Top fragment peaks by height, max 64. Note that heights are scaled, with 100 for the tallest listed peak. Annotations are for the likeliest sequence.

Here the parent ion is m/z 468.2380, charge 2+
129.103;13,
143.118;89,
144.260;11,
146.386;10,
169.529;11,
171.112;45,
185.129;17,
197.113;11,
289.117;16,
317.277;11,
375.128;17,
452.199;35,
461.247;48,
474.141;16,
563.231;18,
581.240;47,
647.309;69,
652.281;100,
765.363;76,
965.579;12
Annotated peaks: y5 (652.281), a2 (143.118), y6 (765.363), y4 (581.240), b2 (171.112), y3 (452.199), y4-H2O (563.231), internal LA (185.129), y1-H2O (129.103)
Proposed peptide: GILAEC[Propionamide]MK [75%]; else anything else [25%]

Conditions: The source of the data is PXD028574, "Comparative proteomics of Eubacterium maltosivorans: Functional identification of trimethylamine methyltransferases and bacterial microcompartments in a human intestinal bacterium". Sample: Eubacterium maltosivorans. The enzyme used for digestion was trypsin. Tandem mass spectra were obtained on Orbitrap Exploris 480 by means of HCD fragmentation.